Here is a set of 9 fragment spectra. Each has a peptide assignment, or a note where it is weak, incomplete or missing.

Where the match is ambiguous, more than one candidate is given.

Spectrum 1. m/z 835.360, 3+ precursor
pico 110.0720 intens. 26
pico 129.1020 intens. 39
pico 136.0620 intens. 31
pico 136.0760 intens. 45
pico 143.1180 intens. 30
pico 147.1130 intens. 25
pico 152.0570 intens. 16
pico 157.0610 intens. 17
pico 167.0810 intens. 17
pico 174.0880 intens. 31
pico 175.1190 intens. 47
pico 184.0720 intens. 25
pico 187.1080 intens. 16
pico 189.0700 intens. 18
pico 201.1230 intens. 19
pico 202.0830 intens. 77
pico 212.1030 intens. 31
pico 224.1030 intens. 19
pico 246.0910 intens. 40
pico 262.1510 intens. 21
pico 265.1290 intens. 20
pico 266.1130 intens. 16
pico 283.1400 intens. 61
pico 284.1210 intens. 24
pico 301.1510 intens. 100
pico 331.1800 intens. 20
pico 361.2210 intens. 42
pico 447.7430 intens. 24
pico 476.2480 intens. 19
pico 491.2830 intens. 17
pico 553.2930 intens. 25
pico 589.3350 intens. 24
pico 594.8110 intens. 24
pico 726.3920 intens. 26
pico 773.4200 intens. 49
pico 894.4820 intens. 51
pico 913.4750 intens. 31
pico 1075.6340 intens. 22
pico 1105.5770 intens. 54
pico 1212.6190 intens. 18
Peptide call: NSVLSNYSS(ph)PST(ph)PNPAHLDVSR at M+2
Reliability: 50%
Competing matches: NSVLSNYS(ph)SPST(ph)PNPAHLDVSR at M+2 (prob. 15%); NSVLSNYSSPS(ph)T(ph)PNPAHLDVSR at M+2 (prob. 5%); NSVLS(ph)NYSSPST(ph)PNPAHLDVSR at M+2 (prob. 5%)
The doubt is over which residue is modified.
Neutral mass: 2503.058 Da (M+2 peak)
Annotated peaks (first sequence): 110.0720 imm H; 136.0760 imm Y; 174.0880 a_2; 175.1190 y_1; 184.0720 b_2-H2O; 187.1080 internal SV; 201.1230 internal LS; 202.0830 b_2; 212.1030 internal PN; 262.1510 y_2; 283.1400 b_3-H2O; 301.1510 b_3; 361.2210 y_3; 447.7430 y_8^2+; 476.2480 y_4; 553.2930 y_10^2+; 589.3350 y_5; 594.8110 y_11-H3PO4^2+; 726.3920 y_6; 894.4820 y_8; 1105.5770 y_10

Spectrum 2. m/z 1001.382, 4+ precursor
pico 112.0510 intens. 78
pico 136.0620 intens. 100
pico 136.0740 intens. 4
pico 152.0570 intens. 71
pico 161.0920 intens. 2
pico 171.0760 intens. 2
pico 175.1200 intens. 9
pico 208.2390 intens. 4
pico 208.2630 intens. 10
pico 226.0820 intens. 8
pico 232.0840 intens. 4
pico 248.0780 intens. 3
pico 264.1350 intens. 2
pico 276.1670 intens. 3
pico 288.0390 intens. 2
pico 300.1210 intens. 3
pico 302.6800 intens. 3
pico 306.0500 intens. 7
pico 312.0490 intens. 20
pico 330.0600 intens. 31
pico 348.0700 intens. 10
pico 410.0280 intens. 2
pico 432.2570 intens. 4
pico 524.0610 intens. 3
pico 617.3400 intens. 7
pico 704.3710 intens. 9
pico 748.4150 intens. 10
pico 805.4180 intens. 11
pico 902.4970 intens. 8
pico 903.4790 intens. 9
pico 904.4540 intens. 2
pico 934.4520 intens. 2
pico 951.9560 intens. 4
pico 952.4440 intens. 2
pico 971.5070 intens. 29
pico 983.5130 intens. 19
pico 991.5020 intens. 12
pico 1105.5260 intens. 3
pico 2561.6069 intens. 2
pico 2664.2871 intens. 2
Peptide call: TS(ph)TTDVDEDDDEDSDEENETTTENQNGETSGQGVTR at M+2
Reliability: 35%
Competing matches: T(ph)STTDVDEDDDEDSDEENETTTENQNGETSGQGVTR at M+2 (prob. 10%); TST(ph)TDVDEDDDEDSDEENETTTENQNGETSGQGVTR at M+2 (prob. 10%); TSTT(ph)DVDEDDDEDSDEENETTTENQNGETSGQGVTR at M+2 (prob. 10%)
The doubt is over which residue is modified.
Neutral mass: 4001.499 Da (M+2 peak)
Annotated peaks (first sequence): 171.0760 b_2-H3PO4; 175.1200 y_1; 276.1670 y_2; 432.2570 y_4; 617.3400 y_6; 704.3710 y_7; 805.4180 y_8; 1105.5260 y_11

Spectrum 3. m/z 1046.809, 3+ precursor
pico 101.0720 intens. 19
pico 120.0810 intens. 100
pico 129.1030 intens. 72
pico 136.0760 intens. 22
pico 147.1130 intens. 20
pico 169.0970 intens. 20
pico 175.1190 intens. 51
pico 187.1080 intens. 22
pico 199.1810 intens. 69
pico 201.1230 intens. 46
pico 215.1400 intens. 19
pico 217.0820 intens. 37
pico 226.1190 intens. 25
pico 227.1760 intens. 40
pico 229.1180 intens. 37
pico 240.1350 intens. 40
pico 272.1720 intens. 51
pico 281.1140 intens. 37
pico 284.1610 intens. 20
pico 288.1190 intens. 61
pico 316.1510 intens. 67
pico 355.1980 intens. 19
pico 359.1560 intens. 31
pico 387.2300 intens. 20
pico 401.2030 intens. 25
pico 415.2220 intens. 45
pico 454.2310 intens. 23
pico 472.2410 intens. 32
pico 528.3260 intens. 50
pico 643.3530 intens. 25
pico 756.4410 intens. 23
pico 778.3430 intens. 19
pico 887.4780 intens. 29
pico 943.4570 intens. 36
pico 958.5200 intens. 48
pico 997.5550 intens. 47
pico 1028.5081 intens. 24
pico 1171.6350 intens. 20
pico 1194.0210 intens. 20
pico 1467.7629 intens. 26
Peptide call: LLTDAAPS(ph)DDEDEGDLTQNVAMIDRPQK at M+1
Reliability: 40%
Competing matches: LLTDAAPSDDEDEGDLT(ph)QNVAMIDRPQK at M+1 (prob. 35%); LLT(ph)DAAPSDDEDEGDLTQNVAMIDRPQK at M+1 (prob. 15%)
The doubt is over which residue is modified.
Neutral mass: 3137.405 Da (M+1 peak)
Annotated peaks (first sequence): 101.0720 imm Q; 129.1030 y_1-H2O; 147.1130 y_1; 199.1810 a_2; 227.1760 b_2; 240.1350 internal AAP; 288.1190 internal TDA; 355.1980 y_3-NH3; 359.1560 internal TDAA; 401.2030 internal LTDA; 528.3260 y_4; 643.3530 y_5; 756.4410 y_6; 887.4780 y_7; 958.5200 y_8; 1171.6350 y_10

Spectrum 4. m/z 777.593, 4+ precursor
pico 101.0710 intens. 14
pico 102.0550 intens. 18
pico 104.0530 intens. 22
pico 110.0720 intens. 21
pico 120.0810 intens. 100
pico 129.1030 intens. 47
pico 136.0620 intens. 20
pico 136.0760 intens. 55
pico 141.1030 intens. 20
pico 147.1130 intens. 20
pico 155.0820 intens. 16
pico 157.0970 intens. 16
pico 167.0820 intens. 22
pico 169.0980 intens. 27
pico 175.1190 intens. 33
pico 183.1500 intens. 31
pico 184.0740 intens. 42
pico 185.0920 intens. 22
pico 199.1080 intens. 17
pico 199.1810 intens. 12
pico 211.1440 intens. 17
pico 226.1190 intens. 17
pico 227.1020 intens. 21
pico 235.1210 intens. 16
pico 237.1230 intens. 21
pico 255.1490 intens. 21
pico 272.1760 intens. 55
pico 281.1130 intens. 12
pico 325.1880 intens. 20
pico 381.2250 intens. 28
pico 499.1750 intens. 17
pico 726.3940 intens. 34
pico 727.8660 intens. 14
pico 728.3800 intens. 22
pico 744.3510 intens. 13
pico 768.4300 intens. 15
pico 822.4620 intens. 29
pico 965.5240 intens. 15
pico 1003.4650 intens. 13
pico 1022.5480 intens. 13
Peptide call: TY(ph)ASENDMPSEGSYPINFGPAAPFTPHK at M+2
Reliability: 20%
Competing matches: TYASENDMPSEGSY(ph)PINFGPAAPFTPHK at M+2 (prob. 10%); T(ph)YASENDMPSEGSYPINFGPAAPFTPHK at M+2 (prob. 10%); TYAS(ph)ENDMPSEGSYPINFGPAAPFTPHK at M+2 (prob. 5%)
The doubt is over which residue is modified.
Neutral mass: 3106.343 Da (M+2 peak)
Annotated peaks (first sequence): 102.0550 imm E; 104.0530 imm M; 110.0720 imm H; 120.0810 imm F; 129.1030 y_1-H2O; 136.0760 imm Y; 147.1130 y_1; 226.1190 internal GPA; 325.1880 internal PIN; 381.2250 y_3; 726.3940 y_6; 965.5240 y_9; 1022.5480 y_10

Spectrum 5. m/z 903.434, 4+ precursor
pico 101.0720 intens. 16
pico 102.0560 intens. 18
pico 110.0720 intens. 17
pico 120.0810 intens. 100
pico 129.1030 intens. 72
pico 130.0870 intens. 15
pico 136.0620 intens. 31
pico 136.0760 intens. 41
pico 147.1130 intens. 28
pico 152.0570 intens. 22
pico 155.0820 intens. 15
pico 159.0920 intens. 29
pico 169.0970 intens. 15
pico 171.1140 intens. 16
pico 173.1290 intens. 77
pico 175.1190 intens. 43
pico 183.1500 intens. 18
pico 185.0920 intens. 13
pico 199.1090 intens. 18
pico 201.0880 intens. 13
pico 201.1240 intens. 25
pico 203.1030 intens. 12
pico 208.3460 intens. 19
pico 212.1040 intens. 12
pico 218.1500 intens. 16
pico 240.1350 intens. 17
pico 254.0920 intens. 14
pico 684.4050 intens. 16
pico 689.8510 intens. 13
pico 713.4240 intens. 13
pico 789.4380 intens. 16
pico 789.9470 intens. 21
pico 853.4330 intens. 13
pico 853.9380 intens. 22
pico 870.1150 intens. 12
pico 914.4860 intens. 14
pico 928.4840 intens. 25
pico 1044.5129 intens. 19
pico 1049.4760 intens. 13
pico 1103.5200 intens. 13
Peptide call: SIPSGS(ph)EKQAALSWGATEGQAELKDEQAAEEIAK at M+1
Reliability: 20%
Competing matches: SIPS(ph)GSEKQAALSWGATEGQAELKDEQAAEEIAK at M+1 (prob. 20%); SIPSGSEKQAALS(ph)WGATEGQAELKDEQAAEEIAK at M+1 (prob. 15%)
The doubt is over which residue is modified.
Neutral mass: 3609.707 Da (M+1 peak)
Annotated peaks (first sequence): 101.0720 imm Q; 102.0560 imm E; 129.1030 y_1-H2O; 130.0870 y_1-NH3; 147.1130 y_1; 159.0920 imm W; 173.1290 a_2; 201.1240 b_2; 218.1500 y_2; 1044.5129 y_20^2+; 1103.5200 y_10

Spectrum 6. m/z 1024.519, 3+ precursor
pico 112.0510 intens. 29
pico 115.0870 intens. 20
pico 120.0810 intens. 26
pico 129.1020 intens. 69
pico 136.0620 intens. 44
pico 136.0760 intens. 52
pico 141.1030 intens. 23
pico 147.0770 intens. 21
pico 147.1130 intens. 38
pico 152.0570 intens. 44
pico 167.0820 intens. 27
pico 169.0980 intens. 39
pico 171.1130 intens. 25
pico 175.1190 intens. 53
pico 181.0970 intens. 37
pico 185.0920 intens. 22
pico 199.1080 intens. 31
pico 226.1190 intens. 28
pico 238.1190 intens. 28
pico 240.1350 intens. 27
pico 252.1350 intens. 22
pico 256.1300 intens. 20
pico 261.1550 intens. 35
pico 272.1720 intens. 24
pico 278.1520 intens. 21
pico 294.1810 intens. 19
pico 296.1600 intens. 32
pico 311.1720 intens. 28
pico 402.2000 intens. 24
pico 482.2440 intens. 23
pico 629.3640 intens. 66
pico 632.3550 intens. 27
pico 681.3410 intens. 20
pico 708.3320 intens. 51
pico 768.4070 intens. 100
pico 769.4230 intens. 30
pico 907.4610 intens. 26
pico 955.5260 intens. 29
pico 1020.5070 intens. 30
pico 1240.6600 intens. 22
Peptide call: ST(ph)PTLTTAPAAAVTTAPPTPSTPTQPASLNK at M+1
Reliability: 15%
Competing matches: S(ph)TPTLTTAPAAAVTTAPPTPSTPTQPASLNK at M+1 (prob. 15%); STPTLT(ph)TAPAAAVTTAPPTPSTPTQPASLNK at M+1 (prob. 10%); STPT(ph)LTTAPAAAVTTAPPTPSTPTQPASLNK at M+1 (prob. 5%)
The doubt is over which residue is modified.
Neutral mass: 3070.535 Da (M+1 peak)
Annotated peaks (first sequence): 129.1020 y_1-H2O; 147.1130 y_1; 238.1190 internal PAS-H2O; 240.1350 internal APA; 256.1300 internal PAS; 261.1550 y_2; 278.1520 internal PPT-H2O; 296.1600 internal PPT; 311.1720 internal APAA; 629.3640 y_6; 768.4070 y_15^2+; 955.5260 y_9; 1240.6600 y_12

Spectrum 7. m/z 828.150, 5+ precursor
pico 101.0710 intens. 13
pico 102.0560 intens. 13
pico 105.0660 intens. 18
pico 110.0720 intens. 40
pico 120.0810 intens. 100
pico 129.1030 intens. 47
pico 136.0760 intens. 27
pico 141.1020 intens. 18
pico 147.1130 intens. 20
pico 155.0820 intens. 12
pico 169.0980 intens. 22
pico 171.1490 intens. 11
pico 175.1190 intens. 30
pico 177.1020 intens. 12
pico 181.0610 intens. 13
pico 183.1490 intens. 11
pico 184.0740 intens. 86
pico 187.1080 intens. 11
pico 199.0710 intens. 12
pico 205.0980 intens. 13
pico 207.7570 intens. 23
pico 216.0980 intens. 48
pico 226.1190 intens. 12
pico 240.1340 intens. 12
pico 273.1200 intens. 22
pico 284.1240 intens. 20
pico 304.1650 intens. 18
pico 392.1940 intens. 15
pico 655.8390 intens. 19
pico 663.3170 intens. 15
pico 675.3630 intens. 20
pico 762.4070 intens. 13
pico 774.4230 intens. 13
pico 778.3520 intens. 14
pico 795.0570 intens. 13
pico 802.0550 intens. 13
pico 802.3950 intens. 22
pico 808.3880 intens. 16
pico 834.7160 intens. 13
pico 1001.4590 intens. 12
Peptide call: SQGFVVDEDDDNNT(ph)PGNATHSQLHS(ph)PVINSHYSHTR at M+1
Reliability: 30%
Competing matches: SQGFVVDEDDDNNT(ph)PGNATHS(ph)QLHSPVINSHYSHTR at M+1 (prob. 10%); SQGFVVDEDDDNNTPGNATHS(ph)QLHS(ph)PVINSHYSHTR at M+1 (prob. 5%); SQGFVVDEDDDNNT(ph)PGNAT(ph)HSQLHSPVINSHYSHTR at M+1 (prob. 5%)
The doubt is over which residue is modified.
Neutral mass: 4135.714 Da (M+1 peak)
Annotated peaks (first sequence): 101.0710 imm Q; 102.0560 imm E; 110.0720 imm H; 120.0810 imm F; 136.0760 imm Y; 175.1190 y_1; 199.0710 b_2-NH3; 216.0980 b_2; 273.1200 b_3; 304.1650 internal GFV; 655.8390 y_11^2+; 663.3170 y_5; 1001.4590 y_8

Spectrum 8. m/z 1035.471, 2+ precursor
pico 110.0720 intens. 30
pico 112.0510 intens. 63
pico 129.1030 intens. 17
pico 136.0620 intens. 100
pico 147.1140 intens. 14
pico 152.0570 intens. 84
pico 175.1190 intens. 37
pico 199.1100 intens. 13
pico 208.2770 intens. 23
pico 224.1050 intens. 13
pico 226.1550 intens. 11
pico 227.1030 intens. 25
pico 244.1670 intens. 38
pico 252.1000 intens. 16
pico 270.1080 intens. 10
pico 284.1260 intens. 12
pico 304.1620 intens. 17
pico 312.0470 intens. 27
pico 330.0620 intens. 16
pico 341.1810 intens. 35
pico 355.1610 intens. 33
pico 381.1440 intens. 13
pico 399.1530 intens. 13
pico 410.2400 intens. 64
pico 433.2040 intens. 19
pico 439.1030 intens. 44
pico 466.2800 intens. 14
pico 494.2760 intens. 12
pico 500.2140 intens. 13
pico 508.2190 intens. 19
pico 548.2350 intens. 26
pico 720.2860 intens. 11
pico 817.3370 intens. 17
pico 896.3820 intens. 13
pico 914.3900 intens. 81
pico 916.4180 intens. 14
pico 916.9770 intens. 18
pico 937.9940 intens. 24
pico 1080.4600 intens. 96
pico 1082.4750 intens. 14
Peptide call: VVTGHSNTVS(ph)VTPTTPS(ph)PK at M+1
Reliability: 15%
Competing matches: VVTGHS(ph)NTVSVTPTTPS(ph)PK at M+1 (prob. 10%); VVTGHSNTVSVT(ph)PTTPS(ph)PK at M+1 (prob. 10%); VVTGHSNTVSVTPTT(ph)PS(ph)PK at M+1 (prob. 10%)
The doubt is over which residue is modified.
Neutral mass: 2068.927 Da (M+1 peak)
Annotated peaks (first sequence): 110.0720 imm H; 129.1030 y_1-H2O; 147.1140 y_1; 226.1550 y_2-H2O; 244.1670 y_2; 410.2400 y_4-H3PO4; 466.2800 a_5; 494.2760 b_5; 508.2190 y_4

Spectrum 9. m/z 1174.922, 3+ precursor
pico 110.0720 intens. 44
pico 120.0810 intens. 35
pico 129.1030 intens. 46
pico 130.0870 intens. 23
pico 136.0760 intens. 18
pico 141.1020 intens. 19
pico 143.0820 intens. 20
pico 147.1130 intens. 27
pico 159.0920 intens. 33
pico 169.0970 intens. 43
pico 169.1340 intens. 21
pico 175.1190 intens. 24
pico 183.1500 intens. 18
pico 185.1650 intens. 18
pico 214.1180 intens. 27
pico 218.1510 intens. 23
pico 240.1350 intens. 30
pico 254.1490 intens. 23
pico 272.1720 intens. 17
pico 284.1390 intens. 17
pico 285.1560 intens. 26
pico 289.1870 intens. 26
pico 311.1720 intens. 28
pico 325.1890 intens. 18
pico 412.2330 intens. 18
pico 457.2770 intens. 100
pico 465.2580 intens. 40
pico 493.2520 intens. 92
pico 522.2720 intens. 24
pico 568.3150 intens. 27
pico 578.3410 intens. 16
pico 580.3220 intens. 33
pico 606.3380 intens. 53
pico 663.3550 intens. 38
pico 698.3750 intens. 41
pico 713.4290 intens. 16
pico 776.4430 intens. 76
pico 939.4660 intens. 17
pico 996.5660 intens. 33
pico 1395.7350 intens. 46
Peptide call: AAAAAHIGLPATSTWGTGS(ph)PVGAPASGSPWKQPAAAK at M+2
Reliability: 45%
Competing matches: AAAAAHIGLPATS(ph)TWGTGSPVGAPASGSPWKQPAAAK at M+2 (prob. 15%); AAAAAHIGLPATST(ph)WGTGSPVGAPASGSPWKQPAAAK at M+2 (prob. 10%); AAAAAHIGLPAT(ph)STWGTGSPVGAPASGSPWKQPAAAK at M+2 (prob. 10%)
The doubt is over which residue is modified.
Neutral mass: 3521.744 Da (M+2 peak)
Annotated peaks (first sequence): 110.0720 imm H; 129.1030 y_1-H2O; 130.0870 y_1-NH3; 141.1020 internal PA-CO; 143.0820 b_2; 147.1130 y_1; 159.0920 imm W; 169.0970 internal PA; 214.1180 b_3; 218.1510 y_2; 240.1350 internal APA; 254.1490 internal PVG; 284.1390 internal PW; 285.1560 b_4; 289.1870 y_3; 311.1720 internal PAAA; 325.1890 internal PVGA; 412.2330 internal PWK; 457.2770 y_5; 465.2580 a_6; 493.2520 b_6; 568.3150 y_6-NH3; 578.3410 a_7; 606.3380 b_7; 663.3550 b_8; 698.3750 y_14^2+; 713.4290 y_7; 776.4430 b_9; 996.5660 y_9; 1395.7350 y_14

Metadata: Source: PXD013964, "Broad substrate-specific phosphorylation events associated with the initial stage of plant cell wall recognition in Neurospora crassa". Sample origin: Neurospora crassa. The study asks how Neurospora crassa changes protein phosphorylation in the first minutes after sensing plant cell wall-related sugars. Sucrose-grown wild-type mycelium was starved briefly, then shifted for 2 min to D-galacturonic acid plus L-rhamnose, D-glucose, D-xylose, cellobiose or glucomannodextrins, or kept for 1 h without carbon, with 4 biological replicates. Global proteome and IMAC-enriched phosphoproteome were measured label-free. Cleavage enzyme: trypsin. The measurements were made on Q Exactive.